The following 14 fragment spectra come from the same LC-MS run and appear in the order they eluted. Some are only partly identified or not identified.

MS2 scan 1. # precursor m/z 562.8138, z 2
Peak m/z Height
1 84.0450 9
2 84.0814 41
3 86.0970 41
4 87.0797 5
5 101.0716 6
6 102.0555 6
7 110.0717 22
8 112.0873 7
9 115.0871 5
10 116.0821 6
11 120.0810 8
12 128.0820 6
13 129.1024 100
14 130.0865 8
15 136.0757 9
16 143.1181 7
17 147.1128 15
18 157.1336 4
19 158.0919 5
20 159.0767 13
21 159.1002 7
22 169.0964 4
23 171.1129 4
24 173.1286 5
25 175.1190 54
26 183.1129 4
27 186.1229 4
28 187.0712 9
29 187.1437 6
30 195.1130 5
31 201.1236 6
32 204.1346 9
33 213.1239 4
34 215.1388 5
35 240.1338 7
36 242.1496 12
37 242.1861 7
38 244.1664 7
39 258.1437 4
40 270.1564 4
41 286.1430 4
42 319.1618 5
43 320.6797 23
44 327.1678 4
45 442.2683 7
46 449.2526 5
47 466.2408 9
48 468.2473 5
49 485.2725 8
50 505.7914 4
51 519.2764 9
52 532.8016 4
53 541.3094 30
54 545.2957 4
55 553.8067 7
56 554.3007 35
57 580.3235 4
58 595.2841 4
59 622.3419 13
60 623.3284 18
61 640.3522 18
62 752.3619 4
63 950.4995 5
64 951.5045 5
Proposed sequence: [Carbamyl]-ALKEPPRDR (prob. 0.85)
Peak annotations: immonium E-H2O (84.05), immonium K-NH3 (84.08), immonium L/I (86.10), immonium E (102.06), immonium R-NH3 (112.09), y1-NH3 (158.09), y1 (175.12), y5²⁺ (320.68), y7²⁺ (449.25), int PPRD (466.24), b4-NH3 (468.25), b4 (485.27), y8²⁺ (505.79), prec-H2O²⁺ (553.81), prec-NH3²⁺ (554.30), y5-H2O (622.34), y5-NH3 (623.33), y5 (640.35), y6-NH3 (752.36), b8 (950.50), b8 M+1 (951.50)

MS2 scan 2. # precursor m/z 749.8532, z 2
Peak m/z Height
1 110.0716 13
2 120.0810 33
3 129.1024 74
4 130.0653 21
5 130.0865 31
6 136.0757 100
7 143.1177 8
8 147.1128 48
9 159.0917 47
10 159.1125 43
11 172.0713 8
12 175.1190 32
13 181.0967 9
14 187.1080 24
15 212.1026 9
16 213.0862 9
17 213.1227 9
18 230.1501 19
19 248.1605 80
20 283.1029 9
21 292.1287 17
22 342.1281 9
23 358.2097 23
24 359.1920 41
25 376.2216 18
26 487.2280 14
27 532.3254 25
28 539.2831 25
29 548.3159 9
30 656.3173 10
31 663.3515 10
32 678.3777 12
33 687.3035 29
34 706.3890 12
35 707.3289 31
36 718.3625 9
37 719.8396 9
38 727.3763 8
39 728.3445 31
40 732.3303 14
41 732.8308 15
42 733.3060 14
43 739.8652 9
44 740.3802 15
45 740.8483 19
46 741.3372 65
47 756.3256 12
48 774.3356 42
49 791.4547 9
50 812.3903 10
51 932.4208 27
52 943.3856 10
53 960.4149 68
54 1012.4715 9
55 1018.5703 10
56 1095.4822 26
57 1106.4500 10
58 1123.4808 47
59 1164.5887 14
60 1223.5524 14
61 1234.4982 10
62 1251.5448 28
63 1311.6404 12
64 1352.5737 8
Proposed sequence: [Carbamyl]-SRAEAESWYQTK (prob. 0.60)
Peak annotations: y1-H2O (129.10), y1-NH3 (130.09), immonium Y (136.08), y1 (147.11), immonium W (159.09), y2-H2O (230.15), y2 (248.16), int YQ (292.13), y3-H2O (358.21), y3-NH3 (359.19), y3 (376.22), b4 (487.23), y4 (539.28), b6 (687.30), prec-H2O²⁺ (740.85), prec-NH3²⁺ (741.34), b7-H2O (756.33), b7 (774.34), y6 (812.39), a8 (932.42), b8-NH3 (943.39), b8 (960.41), y8 (1012.47), a9 (1095.48), b9-NH3 (1106.45), b9 (1123.48), b10-NH3 (1234.50), b10 (1251.54), b11 (1352.57)

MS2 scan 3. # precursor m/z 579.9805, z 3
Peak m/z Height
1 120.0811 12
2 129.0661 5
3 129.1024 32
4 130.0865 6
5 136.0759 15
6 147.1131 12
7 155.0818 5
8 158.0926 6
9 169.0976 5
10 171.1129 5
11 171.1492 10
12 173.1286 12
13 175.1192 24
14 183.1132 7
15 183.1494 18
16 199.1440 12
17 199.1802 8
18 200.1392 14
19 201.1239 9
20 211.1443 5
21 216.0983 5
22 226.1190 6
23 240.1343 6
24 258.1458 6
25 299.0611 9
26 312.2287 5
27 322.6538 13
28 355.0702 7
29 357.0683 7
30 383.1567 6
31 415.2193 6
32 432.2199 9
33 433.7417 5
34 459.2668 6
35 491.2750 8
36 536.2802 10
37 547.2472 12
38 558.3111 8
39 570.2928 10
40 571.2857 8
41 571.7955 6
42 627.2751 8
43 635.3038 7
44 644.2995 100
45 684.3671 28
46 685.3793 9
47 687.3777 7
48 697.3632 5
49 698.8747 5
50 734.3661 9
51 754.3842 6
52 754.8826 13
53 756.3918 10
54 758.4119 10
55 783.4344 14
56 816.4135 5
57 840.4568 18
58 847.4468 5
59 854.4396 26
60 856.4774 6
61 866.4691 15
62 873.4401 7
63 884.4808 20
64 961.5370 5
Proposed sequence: IGRIEDVTPIPSD[Dehydrated]STR (prob. 0.50); alternatively IGRIEDVTPIPSDST[Dehydrated]R (prob. 0.20); alternatively IGRIEDVTPIPSDS[Dehydrated]TR (prob. 0.10); alternatively IGRIEDVTPIPS[Dehydrated]DSTR (prob. 0.10)
Peak annotations, assuming the first: y1-NH3 (158.09), b2 (171.11), int VT-CO (173.13), y1 (175.12), int VT-H2O (183.11), int PI-CO (183.15), int VT (201.12), int PI (211.14), y6²⁺ (322.65), b8-H2O²⁺ (433.74), b9²⁺ (491.28), y5 (547.25), y6-NH3 (627.28), y6 (644.30), b6 (684.37), b7 (783.43), y8 (854.44), b8-H2O (866.47), b8 (884.48)

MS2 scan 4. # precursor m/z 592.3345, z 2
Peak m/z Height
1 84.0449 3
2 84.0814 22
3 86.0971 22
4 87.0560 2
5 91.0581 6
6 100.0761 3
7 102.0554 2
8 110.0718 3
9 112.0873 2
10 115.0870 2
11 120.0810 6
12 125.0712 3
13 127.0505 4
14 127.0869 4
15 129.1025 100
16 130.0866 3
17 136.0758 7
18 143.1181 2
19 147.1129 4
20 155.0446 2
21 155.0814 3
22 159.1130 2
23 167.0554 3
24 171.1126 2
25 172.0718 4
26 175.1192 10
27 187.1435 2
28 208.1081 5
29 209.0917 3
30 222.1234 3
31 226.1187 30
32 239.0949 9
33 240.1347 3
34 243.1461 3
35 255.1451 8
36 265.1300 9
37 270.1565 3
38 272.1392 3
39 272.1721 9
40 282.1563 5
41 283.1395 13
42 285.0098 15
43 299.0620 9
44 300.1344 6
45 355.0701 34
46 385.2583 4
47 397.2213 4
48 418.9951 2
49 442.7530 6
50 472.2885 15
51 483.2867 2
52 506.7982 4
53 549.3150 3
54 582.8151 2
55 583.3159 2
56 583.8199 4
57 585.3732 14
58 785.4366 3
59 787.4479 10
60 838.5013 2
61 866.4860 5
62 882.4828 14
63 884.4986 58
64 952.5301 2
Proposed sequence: GNKPW[Oxidation]ISLPR (prob. 0.75)
Peak annotations: immonium K-NH3 (84.08), immonium L/I (86.10), immonium N (87.06), immonium R-NH3 (112.09), b2-NH3 (155.04), b2 (172.07), y1 (175.12), y2-NH3 (255.15), y2 (272.17), b3-H2O (282.16), b3-NH3 (283.14), y3 (385.26), b4 (397.22), y7²⁺ (442.75), y4 (472.29), y8²⁺ (506.80), prec-NH3²⁺ (583.82), y5 (585.37), y6 (787.45), y7-H2O (866.49), y7 (884.50)

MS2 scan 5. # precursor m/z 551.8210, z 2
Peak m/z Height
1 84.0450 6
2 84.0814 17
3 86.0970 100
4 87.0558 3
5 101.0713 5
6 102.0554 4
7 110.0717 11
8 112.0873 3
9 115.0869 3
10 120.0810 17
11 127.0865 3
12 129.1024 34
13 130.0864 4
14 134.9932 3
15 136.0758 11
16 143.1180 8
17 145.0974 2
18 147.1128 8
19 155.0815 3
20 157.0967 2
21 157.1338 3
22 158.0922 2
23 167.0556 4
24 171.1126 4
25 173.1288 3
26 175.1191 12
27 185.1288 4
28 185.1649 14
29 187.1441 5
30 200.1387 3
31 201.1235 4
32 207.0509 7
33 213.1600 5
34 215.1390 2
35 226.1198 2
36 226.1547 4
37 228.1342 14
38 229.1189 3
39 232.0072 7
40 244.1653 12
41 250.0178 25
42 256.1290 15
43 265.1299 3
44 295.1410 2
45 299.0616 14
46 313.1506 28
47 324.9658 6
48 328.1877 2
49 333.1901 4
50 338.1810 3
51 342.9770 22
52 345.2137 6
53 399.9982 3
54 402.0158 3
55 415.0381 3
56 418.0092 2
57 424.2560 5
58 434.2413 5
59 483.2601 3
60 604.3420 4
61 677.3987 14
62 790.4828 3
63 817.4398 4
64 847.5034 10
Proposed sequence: [Formyl]-NIGLGFKTPK (prob. 0.90)
Peak annotations: immonium K-NH3 (84.08), immonium L/I (86.10), immonium N (87.06), immonium F (120.08), y1-H2O (129.10), y1-NH3 (130.09), int IG-CO (143.12), y1 (147.11), int IG (171.11), y2-H2O (226.15), a2 (228.13), y2 (244.17), b2 (256.13), b3-H2O (295.14), b3 (313.15), y3-NH3 (328.19), int GFK (333.19), y3 (345.21), y8²⁺ (424.26), int GFKT (434.24), b5 (483.26), y6 (677.40), y7 (790.48), y8 (847.50)

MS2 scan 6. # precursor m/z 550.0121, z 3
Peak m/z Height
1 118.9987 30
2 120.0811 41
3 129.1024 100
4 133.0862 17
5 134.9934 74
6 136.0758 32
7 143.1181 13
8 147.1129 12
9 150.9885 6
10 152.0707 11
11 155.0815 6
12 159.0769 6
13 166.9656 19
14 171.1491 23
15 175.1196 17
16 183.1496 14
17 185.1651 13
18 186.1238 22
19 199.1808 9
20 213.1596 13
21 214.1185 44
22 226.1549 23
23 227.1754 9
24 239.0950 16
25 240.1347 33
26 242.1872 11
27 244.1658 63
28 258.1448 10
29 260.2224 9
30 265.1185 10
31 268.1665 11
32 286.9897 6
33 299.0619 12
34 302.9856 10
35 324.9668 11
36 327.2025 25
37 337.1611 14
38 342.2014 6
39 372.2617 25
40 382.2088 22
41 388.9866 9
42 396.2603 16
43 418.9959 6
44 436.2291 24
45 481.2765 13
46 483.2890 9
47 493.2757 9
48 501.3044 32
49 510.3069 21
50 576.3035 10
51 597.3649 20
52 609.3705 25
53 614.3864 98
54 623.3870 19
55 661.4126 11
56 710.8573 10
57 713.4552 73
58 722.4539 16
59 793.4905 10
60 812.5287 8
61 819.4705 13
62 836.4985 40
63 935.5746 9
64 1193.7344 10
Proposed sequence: [Carbamyl]-GLLKPGLNVVLEKPK (prob. 0.85)
Peak annotations: y1-H2O (129.10), y1 (147.11), int PG (155.08), int VL-CO (185.17), a2 (186.12), int LL-CO (199.18), int VL (213.16), b2 (214.12), y2-H2O (226.15), int LL (227.18), int EK-H2O (240.13), int LK (242.19), y2 (244.17), int EK (258.14), b5-NH3²⁺ (268.17), b3 (327.20), int VLE (342.20), y3 (372.26), int PGLN (382.21), int LKPG (396.26), int PGLNV (481.28), y4-H2O (483.29), y4 (501.30), y11²⁺ (597.36), b6 (609.37), y5 (614.39), y12²⁺ (661.41), y6 (713.46), b7 (722.45), y7 (812.53), b8-NH3 (819.47), b8 (836.50), b9 (935.57), y11 (1193.73)

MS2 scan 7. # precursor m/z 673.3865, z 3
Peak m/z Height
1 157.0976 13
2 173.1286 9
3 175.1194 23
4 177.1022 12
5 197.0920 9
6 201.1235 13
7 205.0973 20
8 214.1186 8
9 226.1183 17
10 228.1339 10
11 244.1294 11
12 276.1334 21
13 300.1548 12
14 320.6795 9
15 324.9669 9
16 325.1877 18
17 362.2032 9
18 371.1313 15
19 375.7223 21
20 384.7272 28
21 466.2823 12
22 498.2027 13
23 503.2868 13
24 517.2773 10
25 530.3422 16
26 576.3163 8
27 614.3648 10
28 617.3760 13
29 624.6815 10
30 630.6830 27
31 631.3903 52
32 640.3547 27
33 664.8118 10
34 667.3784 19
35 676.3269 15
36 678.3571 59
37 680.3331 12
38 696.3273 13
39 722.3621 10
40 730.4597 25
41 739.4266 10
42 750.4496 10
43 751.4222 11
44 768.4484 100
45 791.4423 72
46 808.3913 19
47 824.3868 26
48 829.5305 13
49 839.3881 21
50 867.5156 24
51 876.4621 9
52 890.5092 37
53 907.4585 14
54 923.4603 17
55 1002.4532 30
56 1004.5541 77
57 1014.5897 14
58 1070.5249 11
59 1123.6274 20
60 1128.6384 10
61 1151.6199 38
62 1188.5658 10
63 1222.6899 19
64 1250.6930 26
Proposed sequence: [Formyl]-APIRPDIVNFVHTNLRK (prob. 0.75)
Peak annotations: b2 (197.09), int VN (214.12), int NL (228.13), y6-H2O²⁺ (375.72), y6²⁺ (384.73), b4 (466.28), y4 (530.34), b10²⁺ (576.32), y5-NH3 (614.36), y5 (631.39), prec-H2O³⁺ (667.38), b6 (678.36), y6-NH3 (751.42), y6 (768.45), b7 (791.44), y7 (867.52), b8 (890.51), b9 (1004.55), y8 (1014.59), a10 (1123.63), y9 (1128.64), b10 (1151.62), a11 (1222.69), b11 (1250.69)

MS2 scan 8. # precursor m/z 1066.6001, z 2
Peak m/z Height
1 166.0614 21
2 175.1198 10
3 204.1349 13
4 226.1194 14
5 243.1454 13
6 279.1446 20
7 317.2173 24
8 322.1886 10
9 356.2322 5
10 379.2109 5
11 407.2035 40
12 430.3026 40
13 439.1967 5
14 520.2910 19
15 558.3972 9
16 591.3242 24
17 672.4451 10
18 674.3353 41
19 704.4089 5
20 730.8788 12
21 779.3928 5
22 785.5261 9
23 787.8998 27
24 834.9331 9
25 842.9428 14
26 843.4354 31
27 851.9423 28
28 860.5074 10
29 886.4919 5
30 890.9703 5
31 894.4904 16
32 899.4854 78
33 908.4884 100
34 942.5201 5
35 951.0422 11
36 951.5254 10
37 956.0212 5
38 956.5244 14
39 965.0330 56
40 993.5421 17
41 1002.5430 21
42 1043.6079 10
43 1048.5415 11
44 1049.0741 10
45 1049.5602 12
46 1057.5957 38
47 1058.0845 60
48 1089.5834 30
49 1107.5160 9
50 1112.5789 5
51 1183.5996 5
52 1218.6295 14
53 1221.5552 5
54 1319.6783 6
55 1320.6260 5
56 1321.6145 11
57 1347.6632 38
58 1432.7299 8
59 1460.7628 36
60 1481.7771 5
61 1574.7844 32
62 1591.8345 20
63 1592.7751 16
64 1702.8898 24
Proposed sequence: [Formyl]-HLQLAIRNDEELNKLLGK (prob. 0.90)
Peak annotations: b1 (166.06), y2 (204.13), int NK (243.15), b2 (279.14), y3 (317.22), int LNK (356.23), a3 (379.21), b3 (407.20), y4 (430.30), b4 (520.29), y5 (558.40), b5 (591.32), y6 (672.45), b11²⁺ (674.34), b6 (704.41), b12²⁺ (730.88), b13-NH3²⁺ (779.39), y7 (785.53), b13²⁺ (787.90), b14-H2O²⁺ (842.94), b14-NH3²⁺ (843.44), b14²⁺ (851.94), b7 (860.51), b15-H2O²⁺ (899.49), b15²⁺ (908.49), b16-H2O²⁺ (956.02), b16²⁺ (965.03), b17²⁺ (993.54), y9 (1043.61), prec-H2O²⁺ (1057.60), prec-NH3²⁺ (1058.08), b9 (1089.58), b10 (1218.63), a11 (1319.68), b11 (1347.66), b12 (1460.76), b13 (1574.78), b14 (1702.89)

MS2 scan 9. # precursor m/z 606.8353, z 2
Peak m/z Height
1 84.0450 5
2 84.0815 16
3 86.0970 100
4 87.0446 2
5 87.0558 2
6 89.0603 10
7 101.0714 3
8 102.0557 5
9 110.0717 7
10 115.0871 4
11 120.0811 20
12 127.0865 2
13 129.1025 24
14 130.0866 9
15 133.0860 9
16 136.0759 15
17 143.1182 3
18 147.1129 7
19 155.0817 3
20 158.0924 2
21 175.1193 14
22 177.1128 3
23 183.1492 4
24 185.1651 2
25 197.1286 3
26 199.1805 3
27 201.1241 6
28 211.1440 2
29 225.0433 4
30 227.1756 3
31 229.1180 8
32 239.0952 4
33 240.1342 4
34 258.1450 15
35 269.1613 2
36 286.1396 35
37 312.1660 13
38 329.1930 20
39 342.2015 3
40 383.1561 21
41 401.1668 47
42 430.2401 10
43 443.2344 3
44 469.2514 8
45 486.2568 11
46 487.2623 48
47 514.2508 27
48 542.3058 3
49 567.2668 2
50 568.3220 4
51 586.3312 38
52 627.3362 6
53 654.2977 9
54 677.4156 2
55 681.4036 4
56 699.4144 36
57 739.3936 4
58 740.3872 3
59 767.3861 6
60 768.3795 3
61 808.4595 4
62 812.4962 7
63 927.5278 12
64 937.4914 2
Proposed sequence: [Formyl]-SGIDILVGTPGR (prob. 0.80)
Peak annotations: immonium L/I (86.10), int PG-CO (127.09), int PG (155.08), y1-NH3 (158.09), y1 (175.12), int IL-CO (199.18), int ID-CO (201.12), int IL (227.18), int ID (229.12), a3 (258.15), b3 (286.14), y3-NH3 (312.17), y3 (329.19), int IDI (342.20), b4-H2O (383.16), b4 (401.17), y4 (430.24), y5-H2O (469.25), a5 (486.26), y5 (487.26), b5 (514.25), y6-H2O (568.32), y6 (586.33), b6 (627.34), y7-H2O (681.40), y7 (699.41), y8 (812.50), y9 (927.53)

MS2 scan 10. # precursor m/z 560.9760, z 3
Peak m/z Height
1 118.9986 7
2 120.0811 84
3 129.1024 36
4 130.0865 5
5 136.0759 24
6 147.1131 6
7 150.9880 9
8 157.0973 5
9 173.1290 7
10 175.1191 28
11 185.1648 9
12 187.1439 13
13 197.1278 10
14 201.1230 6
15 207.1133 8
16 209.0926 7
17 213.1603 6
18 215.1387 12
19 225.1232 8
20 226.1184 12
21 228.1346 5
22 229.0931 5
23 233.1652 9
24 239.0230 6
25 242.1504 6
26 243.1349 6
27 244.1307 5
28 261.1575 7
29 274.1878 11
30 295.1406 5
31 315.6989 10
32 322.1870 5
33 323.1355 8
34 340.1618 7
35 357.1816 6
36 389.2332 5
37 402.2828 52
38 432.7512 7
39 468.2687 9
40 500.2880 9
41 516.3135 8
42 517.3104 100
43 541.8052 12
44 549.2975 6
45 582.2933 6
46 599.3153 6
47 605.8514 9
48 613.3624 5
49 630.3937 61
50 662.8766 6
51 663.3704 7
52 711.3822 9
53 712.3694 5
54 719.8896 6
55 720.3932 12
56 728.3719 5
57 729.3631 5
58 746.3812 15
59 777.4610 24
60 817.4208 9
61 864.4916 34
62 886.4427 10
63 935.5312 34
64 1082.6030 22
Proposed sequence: [Formyl]-TLNNKFASFIDKVR (prob. 0.90)
Peak annotations: immonium F (120.08), y1 (175.12), a2 (215.14), b2-H2O (225.12), int LN (228.13), int NN (229.09), int FI-CO (233.17), b2 (243.13), int DK (244.13), int FI (261.16), y2 (274.19), y5²⁺ (315.70), b3 (357.18), y6²⁺ (389.23), y3 (402.28), y7²⁺ (432.75), y8²⁺ (468.27), y4-NH3 (500.29), y4 (517.31), y9²⁺ (541.81), b5-NH3 (582.29), b5 (599.32), y10²⁺ (605.85), y5-NH3 (613.36), y5 (630.39), y11²⁺ (662.88), y12-NH3²⁺ (711.38), y12²⁺ (719.89), b6-H2O (728.37), b6-NH3 (729.36), b6 (746.38), y6 (777.46), b7 (817.42), y7 (864.49), b8-H2O (886.44), y8 (935.53), y9 (1082.60)

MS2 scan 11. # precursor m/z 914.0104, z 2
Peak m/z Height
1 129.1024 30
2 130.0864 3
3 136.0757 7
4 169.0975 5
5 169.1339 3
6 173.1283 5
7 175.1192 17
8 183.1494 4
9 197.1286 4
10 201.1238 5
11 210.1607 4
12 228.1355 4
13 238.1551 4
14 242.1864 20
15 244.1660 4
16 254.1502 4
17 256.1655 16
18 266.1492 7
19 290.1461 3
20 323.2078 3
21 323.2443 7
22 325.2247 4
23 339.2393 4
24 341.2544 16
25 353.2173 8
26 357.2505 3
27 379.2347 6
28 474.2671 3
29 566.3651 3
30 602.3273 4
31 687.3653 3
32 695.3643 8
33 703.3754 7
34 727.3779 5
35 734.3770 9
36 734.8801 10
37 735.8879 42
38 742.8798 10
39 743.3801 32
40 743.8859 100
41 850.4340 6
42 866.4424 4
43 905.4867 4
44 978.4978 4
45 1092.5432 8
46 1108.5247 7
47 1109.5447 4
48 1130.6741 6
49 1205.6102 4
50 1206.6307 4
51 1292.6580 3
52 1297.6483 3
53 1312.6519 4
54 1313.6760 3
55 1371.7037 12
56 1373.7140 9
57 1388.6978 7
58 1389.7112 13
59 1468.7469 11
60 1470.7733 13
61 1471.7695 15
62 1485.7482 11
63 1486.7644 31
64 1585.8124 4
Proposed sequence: LKVPP[Oxidation]AINQFTQALDR (prob. 0.40); alternatively LKVP[Oxidation]PAINQFTQALDR (prob. 0.10)
Peak annotations, assuming the first: int VP-CO (169.13), y1 (175.12), int VP (197.13), int IN (228.14), b2 (242.19), y2 (290.15), b3-H2O (323.24), int KVP (325.22), b3 (341.25), y4 (474.27), y5 (602.33), y12²⁺ (695.36), y6 (703.38), y13-H2O²⁺ (734.88), y13²⁺ (743.89), y7 (850.43), y8 (978.50), y9 (1092.54), y12-H2O (1371.70), y12 (1389.71), y13-H2O (1468.75), y13 (1486.76)

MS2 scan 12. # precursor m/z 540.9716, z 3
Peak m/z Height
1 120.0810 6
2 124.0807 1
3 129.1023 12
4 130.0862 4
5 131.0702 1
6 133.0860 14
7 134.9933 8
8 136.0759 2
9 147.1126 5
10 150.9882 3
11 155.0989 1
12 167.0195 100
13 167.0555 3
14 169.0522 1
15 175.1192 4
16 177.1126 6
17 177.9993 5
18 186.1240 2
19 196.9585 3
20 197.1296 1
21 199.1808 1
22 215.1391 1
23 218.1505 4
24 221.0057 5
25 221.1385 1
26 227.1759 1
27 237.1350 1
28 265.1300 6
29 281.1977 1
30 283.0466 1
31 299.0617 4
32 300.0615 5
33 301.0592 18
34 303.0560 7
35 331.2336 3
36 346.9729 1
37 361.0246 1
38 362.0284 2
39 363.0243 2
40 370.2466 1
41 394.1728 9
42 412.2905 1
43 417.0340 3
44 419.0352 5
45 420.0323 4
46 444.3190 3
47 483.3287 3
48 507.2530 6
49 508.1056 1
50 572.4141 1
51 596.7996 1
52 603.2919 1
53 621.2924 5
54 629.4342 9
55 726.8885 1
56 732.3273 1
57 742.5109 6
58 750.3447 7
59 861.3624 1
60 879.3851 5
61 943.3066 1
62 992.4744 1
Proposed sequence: [Formyl]-VHELNEEIGKLLAK (prob. 0.90)
Peak annotations: y1-H2O (129.10), y1-NH3 (130.09), y1 (147.11), y2 (218.15), a2 (237.14), b2 (265.13), y3 (331.23), b3 (394.17), int IGKL (412.29), y4 (444.32), b4 (507.25), y5 (572.41), b5-H2O (603.29), b5 (621.29), y6 (629.43), b6-H2O (732.33), y7 (742.51), b6 (750.34), b7 (879.39), b8 (992.47)

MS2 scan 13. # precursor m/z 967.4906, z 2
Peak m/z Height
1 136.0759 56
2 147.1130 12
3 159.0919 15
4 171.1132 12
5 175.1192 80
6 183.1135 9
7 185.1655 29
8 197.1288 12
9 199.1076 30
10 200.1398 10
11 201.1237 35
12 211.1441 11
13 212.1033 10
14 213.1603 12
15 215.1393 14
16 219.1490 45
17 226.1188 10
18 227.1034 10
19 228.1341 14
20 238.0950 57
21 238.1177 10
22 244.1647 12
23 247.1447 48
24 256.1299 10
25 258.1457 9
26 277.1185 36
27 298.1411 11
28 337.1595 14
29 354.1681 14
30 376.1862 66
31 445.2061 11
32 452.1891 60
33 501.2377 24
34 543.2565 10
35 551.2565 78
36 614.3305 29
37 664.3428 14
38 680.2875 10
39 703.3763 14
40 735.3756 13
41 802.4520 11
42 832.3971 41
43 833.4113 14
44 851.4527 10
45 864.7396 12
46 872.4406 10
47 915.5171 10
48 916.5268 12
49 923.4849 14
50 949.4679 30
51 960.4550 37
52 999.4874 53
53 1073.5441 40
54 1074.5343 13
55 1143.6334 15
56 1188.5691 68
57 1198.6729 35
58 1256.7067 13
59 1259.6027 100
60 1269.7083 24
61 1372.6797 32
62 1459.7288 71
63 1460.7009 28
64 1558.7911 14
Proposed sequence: VFEVSLADLQND[Dehydrated]EVAFR (prob. 0.75); alternatively VFEVSLADLQNDE[Dehydrated]VAFR (prob. 0.10)
Peak annotations, assuming the first: y1 (175.12), a2 (219.15), b2 (247.14), b3 (376.19), y7 (832.40), y8 (960.46), y9 (1073.54), y10 (1188.57), y11 (1259.60), y12 (1372.68), y13 (1459.73), y14 (1558.79)

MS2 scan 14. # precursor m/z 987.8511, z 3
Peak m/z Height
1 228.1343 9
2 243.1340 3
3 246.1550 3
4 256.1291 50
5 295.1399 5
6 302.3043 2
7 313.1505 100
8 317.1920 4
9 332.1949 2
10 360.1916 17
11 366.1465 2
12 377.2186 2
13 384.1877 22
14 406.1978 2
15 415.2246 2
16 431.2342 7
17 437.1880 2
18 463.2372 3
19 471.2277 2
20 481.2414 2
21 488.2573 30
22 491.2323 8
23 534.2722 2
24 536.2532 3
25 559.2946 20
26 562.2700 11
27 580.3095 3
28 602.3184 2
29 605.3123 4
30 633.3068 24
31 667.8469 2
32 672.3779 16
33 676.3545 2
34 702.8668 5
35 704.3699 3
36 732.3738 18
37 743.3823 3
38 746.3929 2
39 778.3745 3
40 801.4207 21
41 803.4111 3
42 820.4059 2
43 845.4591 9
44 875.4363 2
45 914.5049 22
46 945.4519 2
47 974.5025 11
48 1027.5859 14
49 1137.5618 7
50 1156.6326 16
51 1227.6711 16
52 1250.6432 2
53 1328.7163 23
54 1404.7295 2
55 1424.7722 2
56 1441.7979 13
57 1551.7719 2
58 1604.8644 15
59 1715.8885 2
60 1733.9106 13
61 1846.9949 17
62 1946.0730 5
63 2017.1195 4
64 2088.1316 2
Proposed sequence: [Formyl]-VGAGAPVYMAAVLEYLTAEILELAGNAAR (prob. 0.85)
Peak annotations: a3 (228.13), int LE (243.13), y2 (246.16), b3 (256.13), b4-H2O (295.14), b4 (313.15), y3 (317.19), int PVY (360.19), int YMA (366.15), b5 (384.19), int LEY (406.20), y4 (431.23), int YMAA (437.19), y5-NH3 (471.23), b6 (481.24), y5 (488.26), int PVYM (491.23), y6 (559.29), int PVYMA (562.27), b7 (580.31), int PVYMAA (633.31), y7 (672.38), y8 (801.42), y9 (914.50), b10 (945.45), y10 (1027.59), y11 (1156.63), y12 (1227.67), y13 (1328.72), y14-NH3 (1424.77), y14 (1441.80), y15 (1604.86), y16-H2O (1715.89), y16 (1733.91), y17 (1846.99), y18 (1946.07), y20 (2088.13)

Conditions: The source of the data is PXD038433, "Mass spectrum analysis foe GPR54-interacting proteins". Derived from Mus musculus. The study asks how the GPCR Gpr54, activated by kisspeptin-10 (Kp-10), controls Src kinase activity in osteoclasts. Gpr54 was immunoprecipitated from RAW264.7 macrophage lysates with or without 20 minutes of Kp-10 treatment, and co-precipitated proteins, especially phosphatases, were identified by label-free mass spectrometry. Conditions of this sample: strain: RAW264.7; material: macrophage cell line whole-cell lysate; time: 20 minutes; extract: anti-Gpr54 immunoprecipitation, on-bead tryptic digest. The proteins had been digested by trypsin. Recorded with HCD fragmentation (instrument: Q Exactive).